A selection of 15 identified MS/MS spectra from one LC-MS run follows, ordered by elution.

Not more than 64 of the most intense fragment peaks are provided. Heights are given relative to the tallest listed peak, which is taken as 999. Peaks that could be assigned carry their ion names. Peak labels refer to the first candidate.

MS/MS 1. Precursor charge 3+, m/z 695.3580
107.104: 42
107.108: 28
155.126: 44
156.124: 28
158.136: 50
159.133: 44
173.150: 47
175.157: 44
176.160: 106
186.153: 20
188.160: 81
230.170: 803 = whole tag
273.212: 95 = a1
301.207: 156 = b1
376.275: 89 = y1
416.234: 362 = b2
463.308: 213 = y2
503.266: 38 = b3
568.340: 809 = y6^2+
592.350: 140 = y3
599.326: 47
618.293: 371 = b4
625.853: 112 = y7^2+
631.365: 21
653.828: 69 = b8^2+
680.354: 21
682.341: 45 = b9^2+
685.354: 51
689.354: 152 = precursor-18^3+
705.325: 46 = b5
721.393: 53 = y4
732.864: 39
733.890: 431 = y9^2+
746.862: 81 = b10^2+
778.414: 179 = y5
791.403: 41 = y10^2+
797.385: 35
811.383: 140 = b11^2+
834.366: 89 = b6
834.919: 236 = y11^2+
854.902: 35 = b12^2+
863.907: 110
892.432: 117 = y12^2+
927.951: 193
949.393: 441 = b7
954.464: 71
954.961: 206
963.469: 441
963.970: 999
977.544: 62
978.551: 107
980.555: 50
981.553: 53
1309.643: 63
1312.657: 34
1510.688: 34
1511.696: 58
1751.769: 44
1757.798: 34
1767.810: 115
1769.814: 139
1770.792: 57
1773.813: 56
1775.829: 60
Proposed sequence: [TMT6plex]-ADSDSEDK[TMT6plex]GEESK[TMT6plex]
Est. probability: 0.99
Explained intensity: 59%

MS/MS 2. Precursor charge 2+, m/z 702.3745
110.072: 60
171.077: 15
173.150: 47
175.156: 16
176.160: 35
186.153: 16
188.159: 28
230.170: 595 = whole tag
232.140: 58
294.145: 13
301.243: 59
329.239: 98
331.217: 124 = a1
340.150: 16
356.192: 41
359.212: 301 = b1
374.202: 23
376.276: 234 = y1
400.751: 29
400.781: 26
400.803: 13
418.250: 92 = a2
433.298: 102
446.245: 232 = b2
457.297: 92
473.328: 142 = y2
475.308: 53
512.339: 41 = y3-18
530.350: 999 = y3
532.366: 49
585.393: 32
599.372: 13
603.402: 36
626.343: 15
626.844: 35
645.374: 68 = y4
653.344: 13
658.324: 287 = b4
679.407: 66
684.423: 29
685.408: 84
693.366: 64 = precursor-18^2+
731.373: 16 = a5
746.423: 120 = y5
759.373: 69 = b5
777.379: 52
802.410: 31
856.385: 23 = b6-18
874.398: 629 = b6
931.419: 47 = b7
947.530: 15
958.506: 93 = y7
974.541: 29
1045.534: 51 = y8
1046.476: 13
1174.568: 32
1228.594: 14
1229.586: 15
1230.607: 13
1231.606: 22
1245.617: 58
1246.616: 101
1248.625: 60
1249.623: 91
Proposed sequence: [TMT6plex]-ESPDTN[Deamidated]GPK[TMT6plex]
Est. probability: 0.99
Explained intensity: 71%

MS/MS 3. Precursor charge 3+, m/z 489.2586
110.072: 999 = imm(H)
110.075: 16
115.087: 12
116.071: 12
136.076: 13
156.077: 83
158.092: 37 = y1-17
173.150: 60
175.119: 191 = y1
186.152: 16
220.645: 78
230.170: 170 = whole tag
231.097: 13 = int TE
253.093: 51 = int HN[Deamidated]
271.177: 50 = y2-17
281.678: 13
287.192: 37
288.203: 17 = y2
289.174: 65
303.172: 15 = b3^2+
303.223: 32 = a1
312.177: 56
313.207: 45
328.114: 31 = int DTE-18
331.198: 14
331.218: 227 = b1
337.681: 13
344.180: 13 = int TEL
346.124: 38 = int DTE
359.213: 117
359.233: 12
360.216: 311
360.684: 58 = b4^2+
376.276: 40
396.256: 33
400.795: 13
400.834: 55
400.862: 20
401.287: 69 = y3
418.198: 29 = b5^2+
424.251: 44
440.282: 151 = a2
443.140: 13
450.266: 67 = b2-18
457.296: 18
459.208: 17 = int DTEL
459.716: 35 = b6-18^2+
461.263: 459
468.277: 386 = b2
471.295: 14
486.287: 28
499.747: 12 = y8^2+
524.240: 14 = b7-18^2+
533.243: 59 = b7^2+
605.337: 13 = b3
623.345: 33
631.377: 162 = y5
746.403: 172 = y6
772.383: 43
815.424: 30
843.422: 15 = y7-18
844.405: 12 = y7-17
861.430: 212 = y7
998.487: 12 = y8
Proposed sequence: [TMT6plex]-THHN[Deamidated]DTELIR
Est. probability: 0.99
Explained intensity: 65%

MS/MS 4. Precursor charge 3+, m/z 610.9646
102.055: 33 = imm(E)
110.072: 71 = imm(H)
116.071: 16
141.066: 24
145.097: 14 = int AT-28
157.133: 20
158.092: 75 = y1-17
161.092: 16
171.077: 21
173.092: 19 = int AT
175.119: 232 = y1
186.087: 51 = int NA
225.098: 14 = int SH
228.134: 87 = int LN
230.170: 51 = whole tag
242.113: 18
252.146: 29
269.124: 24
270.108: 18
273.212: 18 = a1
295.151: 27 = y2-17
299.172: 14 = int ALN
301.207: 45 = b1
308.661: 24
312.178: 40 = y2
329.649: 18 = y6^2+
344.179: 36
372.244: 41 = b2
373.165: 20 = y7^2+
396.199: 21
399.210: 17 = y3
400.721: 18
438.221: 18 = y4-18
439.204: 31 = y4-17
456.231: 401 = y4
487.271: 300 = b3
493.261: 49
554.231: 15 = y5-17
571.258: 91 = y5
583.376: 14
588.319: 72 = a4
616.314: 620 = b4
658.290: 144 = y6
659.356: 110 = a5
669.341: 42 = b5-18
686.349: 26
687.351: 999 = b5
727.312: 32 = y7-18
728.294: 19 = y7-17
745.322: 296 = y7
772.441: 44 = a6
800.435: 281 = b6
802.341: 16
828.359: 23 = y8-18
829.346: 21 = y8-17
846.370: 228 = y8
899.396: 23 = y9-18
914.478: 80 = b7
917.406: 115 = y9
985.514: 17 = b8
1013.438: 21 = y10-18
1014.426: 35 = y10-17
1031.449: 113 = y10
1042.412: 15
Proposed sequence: [TMT6plex]-AADEALNATSSN[Deamidated]GSHR
Est. probability: 0.99
Explained intensity: 93%

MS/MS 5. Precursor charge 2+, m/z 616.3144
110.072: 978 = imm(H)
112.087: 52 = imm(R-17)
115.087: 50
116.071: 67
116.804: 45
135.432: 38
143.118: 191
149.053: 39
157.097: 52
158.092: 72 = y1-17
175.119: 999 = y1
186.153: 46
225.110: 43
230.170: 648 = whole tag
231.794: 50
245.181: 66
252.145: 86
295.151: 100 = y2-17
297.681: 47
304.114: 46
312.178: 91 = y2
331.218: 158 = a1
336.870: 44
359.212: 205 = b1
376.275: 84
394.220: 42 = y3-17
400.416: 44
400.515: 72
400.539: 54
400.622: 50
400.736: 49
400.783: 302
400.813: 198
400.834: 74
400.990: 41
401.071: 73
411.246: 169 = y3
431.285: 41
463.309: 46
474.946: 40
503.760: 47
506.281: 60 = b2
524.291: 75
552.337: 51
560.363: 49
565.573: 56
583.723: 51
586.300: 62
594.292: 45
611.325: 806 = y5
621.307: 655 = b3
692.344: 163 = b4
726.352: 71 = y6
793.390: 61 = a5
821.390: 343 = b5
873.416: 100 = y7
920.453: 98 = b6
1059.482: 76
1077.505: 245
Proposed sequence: [TMT6plex]-EFN[Deamidated]AEVHR
Est. probability: 0.90
Explained intensity: 67%

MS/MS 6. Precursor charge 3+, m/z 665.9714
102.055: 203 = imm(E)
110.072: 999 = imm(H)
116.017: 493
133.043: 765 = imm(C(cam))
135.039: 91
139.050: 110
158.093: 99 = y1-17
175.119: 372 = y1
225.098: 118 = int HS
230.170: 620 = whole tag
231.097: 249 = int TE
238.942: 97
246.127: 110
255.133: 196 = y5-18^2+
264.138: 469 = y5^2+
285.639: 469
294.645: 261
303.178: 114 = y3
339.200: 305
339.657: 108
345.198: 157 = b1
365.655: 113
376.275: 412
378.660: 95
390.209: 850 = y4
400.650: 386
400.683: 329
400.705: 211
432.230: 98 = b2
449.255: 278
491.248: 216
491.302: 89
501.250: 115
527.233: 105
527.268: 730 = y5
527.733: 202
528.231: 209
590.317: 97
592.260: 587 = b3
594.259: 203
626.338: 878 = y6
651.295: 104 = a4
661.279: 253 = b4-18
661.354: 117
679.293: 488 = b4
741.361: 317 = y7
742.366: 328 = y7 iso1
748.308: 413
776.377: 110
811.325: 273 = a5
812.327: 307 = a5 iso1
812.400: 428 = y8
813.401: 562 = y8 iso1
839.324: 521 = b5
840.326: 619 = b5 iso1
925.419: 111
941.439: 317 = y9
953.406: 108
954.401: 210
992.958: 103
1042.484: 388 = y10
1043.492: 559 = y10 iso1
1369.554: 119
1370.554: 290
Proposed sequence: [TMT6plex]-DSC[Carbamidomethyl]SC[Carbamidomethyl]LTEADVHSAGR via the M+2 peak
Est. probability: 0.99
Explained intensity: 66%

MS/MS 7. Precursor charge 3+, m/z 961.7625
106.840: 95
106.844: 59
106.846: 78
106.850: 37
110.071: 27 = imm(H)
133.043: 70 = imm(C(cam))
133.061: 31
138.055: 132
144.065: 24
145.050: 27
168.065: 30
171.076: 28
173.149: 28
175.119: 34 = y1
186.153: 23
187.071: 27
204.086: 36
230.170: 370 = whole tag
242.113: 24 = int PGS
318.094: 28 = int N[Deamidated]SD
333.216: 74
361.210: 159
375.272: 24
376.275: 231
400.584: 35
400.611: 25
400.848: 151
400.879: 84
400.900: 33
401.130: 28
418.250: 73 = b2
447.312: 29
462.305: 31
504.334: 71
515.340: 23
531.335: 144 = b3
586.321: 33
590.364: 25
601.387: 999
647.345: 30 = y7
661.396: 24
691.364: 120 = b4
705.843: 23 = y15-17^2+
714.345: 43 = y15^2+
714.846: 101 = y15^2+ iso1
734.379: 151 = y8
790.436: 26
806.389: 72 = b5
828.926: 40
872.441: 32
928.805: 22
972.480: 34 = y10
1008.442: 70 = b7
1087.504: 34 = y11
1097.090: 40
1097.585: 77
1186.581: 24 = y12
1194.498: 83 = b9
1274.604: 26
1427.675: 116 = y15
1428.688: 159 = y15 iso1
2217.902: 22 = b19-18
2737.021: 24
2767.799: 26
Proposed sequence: [TMT6plex]-TSIC[Carbamidomethyl]N[Deamidated]SDADC[Carbamidomethyl]TPGSVDTHSSGVATGR via the M+1 peak
Est. probability: 0.90
Explained intensity: 38%

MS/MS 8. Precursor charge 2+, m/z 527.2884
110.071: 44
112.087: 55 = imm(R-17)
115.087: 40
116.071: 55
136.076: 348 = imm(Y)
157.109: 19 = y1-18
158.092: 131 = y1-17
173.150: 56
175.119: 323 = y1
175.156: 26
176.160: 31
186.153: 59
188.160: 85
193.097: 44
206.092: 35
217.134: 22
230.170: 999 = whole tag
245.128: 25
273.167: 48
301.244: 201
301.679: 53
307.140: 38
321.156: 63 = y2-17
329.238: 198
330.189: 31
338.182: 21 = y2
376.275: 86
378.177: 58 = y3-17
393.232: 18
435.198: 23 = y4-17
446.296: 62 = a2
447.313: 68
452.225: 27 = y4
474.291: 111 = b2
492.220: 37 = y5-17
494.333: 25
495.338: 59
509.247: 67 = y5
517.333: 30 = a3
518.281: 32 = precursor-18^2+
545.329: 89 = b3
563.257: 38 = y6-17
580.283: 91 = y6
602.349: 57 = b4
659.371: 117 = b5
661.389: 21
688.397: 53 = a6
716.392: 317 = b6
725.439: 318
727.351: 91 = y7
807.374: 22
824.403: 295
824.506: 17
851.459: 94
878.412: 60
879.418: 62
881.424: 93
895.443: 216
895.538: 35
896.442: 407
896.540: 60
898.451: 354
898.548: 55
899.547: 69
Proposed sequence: [TMT6plex]-PFAGGGYR
Est. probability: 0.99
Explained intensity: 48%

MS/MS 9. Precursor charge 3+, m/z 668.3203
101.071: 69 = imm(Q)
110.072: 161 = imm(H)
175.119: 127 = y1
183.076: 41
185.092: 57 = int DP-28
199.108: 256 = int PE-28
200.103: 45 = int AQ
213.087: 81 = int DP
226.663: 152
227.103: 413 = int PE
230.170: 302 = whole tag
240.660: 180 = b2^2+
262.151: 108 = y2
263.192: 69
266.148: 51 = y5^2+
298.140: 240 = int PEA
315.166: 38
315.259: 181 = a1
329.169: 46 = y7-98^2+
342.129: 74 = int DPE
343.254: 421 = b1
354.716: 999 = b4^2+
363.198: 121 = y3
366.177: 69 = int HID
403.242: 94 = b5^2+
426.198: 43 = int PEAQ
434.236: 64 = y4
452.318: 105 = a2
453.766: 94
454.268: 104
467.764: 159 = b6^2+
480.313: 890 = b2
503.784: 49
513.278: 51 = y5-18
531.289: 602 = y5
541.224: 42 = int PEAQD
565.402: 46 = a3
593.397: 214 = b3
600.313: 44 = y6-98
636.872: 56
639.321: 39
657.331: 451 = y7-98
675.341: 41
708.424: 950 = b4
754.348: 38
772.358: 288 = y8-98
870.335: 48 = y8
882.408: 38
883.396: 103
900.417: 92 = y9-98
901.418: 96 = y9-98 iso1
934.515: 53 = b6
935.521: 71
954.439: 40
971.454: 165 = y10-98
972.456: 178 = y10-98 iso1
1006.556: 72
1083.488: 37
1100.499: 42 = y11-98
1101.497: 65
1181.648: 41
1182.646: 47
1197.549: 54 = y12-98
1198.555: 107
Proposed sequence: [TMT6plex]-IHIDPEAQDGS[Phospho]PATSR
Est. probability: 0.99
Explained intensity: 87%

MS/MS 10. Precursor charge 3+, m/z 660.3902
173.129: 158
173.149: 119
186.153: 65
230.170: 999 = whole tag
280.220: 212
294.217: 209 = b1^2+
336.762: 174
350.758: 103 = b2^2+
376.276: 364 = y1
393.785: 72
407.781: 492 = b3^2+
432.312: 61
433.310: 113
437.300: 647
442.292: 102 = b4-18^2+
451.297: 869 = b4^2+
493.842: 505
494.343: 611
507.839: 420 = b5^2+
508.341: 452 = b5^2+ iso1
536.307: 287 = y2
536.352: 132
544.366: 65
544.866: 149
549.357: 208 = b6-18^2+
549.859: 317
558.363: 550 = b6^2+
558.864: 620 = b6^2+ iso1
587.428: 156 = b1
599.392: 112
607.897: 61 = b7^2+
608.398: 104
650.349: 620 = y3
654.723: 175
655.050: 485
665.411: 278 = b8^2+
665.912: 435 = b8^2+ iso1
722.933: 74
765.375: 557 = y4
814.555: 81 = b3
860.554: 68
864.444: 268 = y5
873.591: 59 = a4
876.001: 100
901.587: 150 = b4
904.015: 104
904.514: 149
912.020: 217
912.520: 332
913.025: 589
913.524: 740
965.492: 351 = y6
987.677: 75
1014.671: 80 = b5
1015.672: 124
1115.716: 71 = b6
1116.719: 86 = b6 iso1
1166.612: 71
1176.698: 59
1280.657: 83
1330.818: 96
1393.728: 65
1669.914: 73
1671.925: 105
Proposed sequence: [TMT6plex]-K[TMT6plex]INSITVDNC[Carbamidomethyl]K[TMT6plex]
Est. probability: 0.99
Explained intensity: 55%
Peptide ends: one end was not made by the enzyme

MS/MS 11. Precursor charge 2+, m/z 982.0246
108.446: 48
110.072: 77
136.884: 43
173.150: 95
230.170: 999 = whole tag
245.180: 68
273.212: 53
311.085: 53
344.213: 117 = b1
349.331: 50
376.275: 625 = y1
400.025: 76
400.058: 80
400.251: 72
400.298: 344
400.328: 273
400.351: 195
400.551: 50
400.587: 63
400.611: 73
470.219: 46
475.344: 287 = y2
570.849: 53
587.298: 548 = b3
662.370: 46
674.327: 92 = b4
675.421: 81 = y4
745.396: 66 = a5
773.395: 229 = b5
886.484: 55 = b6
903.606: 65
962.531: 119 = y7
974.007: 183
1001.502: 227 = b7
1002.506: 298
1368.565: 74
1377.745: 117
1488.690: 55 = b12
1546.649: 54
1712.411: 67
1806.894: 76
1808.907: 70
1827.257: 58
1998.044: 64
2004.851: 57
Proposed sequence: [TMT6plex]-NQDSVIN[Deamidated]GTEAEVK[TMT6plex]
Est. probability: 0.90
Explained intensity: 54%

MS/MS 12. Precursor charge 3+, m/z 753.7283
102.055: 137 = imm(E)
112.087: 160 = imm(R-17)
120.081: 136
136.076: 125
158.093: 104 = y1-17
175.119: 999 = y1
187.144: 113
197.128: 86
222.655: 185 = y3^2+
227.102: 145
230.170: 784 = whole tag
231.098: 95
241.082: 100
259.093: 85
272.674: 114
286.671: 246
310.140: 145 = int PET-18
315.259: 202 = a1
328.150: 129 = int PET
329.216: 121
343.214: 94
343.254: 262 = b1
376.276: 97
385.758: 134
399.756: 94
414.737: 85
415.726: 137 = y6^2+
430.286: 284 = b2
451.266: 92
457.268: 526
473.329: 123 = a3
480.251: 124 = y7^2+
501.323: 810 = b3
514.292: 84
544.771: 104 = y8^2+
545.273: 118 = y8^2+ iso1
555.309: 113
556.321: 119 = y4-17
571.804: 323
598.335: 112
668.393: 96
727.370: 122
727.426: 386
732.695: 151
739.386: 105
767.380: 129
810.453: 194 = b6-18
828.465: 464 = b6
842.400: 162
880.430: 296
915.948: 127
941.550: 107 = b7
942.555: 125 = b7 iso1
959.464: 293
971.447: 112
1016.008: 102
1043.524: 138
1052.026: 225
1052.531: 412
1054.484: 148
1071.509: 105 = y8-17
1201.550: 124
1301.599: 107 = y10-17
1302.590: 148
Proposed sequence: [TMT6plex]-LSAPETLTEEEQEELRR
Est. probability: 0.99
Explained intensity: 49%
Peptide ends: one end was not made by the enzyme

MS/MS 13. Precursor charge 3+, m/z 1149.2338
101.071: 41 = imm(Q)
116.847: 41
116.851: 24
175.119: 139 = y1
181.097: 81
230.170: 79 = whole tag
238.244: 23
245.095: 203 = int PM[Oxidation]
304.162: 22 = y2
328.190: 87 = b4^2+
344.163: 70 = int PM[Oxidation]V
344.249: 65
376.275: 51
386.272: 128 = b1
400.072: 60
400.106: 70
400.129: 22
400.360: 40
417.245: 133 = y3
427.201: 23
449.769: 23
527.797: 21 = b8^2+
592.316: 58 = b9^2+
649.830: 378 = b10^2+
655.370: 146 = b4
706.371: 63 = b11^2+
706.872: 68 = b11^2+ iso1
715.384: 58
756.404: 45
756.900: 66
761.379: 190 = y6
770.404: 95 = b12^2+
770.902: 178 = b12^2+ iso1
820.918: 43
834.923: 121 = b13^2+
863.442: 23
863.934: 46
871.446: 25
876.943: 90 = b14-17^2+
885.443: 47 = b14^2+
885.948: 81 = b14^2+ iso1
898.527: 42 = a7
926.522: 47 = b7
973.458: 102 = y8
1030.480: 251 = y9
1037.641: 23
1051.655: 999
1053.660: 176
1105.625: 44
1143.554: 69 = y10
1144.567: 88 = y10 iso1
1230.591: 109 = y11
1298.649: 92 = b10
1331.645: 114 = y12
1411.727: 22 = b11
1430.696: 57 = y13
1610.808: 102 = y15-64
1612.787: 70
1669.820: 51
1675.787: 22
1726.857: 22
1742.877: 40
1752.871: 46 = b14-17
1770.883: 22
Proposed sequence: [TMT6plex]-RPGDTAVQEDLQETPM[Oxidation]VTSLGPDTQDLER via the M+2 peak
Est. probability: 0.90
Alternative assignments: [TMT6plex]-RPGDTAVQEDLQETP[Oxidation]MVTSLGPDTQDLER via the M+2 peak, probability 0.10
Too few site-determining ions to place the modification firmly.
Explained intensity: 61%

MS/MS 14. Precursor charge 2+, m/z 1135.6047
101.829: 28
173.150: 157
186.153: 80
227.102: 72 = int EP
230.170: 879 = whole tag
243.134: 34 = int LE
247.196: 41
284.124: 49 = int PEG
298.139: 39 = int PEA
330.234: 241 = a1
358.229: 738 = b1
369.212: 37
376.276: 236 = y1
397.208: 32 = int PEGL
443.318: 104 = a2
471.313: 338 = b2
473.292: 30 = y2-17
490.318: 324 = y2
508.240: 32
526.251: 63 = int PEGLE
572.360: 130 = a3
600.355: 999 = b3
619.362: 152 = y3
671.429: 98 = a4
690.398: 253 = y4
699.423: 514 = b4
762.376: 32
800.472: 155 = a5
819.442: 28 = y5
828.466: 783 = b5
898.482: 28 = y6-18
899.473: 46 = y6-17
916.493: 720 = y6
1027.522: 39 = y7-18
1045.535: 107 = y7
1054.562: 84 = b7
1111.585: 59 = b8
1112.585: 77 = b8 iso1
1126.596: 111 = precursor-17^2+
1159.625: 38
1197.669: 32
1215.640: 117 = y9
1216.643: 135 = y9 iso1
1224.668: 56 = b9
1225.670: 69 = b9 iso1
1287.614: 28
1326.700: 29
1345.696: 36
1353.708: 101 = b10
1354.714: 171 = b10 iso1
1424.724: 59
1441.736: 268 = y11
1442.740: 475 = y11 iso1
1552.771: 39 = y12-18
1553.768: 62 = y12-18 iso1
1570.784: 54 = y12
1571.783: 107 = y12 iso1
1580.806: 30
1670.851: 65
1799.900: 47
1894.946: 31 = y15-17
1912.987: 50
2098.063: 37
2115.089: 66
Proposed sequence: [TMT6plex]-QLEVEPEGLEPEAENK[TMT6plex] via the M+1 peak
Est. probability: 0.99
Explained intensity: 91%

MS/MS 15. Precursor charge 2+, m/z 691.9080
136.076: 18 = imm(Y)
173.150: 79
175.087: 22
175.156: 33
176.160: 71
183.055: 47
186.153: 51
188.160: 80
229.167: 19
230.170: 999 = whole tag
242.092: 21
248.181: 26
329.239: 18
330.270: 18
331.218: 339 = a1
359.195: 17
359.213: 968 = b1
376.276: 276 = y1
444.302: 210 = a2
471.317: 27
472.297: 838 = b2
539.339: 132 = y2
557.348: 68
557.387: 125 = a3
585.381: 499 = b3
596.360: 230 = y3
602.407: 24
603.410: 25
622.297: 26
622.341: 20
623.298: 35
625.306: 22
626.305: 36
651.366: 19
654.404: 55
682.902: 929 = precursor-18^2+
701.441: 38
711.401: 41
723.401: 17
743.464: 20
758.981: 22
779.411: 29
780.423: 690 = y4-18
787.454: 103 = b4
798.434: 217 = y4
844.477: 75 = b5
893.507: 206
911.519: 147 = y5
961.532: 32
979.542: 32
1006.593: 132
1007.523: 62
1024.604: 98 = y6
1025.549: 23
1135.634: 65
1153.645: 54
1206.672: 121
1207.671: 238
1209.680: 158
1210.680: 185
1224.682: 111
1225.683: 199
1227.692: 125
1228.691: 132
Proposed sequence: [TMT6plex]-ELLW[Oxidation]GYK[TMT6plex]
Est. probability: 0.90
Explained intensity: 70%

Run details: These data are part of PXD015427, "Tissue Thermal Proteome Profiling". The sample under study is from Rattus norvegicus. Digestion protease: trypsin. The instrument was Q Exactive, and the fragmentation method was HCD.